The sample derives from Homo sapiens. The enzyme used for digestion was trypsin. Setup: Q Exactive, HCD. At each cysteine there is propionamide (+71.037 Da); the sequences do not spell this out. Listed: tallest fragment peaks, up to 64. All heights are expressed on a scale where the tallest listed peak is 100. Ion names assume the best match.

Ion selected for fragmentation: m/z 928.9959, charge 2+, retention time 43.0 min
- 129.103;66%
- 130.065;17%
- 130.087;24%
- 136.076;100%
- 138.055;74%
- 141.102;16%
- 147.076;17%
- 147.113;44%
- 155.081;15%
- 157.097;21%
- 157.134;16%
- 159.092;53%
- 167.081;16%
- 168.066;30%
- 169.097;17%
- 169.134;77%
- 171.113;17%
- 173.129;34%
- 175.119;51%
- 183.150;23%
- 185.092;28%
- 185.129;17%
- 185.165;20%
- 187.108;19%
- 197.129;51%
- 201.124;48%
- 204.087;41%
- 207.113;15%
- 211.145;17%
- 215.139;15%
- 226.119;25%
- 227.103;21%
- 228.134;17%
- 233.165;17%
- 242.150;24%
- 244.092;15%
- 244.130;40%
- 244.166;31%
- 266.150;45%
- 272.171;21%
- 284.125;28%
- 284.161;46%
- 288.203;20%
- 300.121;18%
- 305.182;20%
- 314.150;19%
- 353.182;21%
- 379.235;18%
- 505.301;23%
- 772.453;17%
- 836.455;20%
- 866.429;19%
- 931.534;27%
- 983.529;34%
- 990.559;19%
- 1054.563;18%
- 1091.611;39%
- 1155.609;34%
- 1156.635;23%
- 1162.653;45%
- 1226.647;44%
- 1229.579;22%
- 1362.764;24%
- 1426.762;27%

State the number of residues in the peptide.
A total of 18 residues.

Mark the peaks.
ion	m/z
y1 +K	147.11
y3 +GT	305.18
y5 +SL	505.30
y8 +AM[+15.9949]L	836.46
y9 +F	983.53
y10 +A	1054.56
y11 +T	1155.61
y12 +A	1226.65
y14 +SI	1426.76
y1-H2O	129.10
y1-NH3	130.09
y8-CH4SO	772.45
y10-CH4SO	990.56
y11-CH4SO	1091.61
y12-CH4SO	1162.65
y14-CH4SO	1362.76
b3-H2O	314.15
a2	207.11

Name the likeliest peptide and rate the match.
FSPVSIATAFAM[+15.9949]LSLGTK
Posterior probability: 99%

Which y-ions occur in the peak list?
y1, y3, y5, y8, y9, y10, y11, y12 and y14.

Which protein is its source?
Alpha-1-antitrypsin (SERPINA1, P01009), residues 76 to 93.

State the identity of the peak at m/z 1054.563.
The m/z 1054.563 peak is y10, meaning the last 10 residues (AFAMLSLGTK), charge 1+.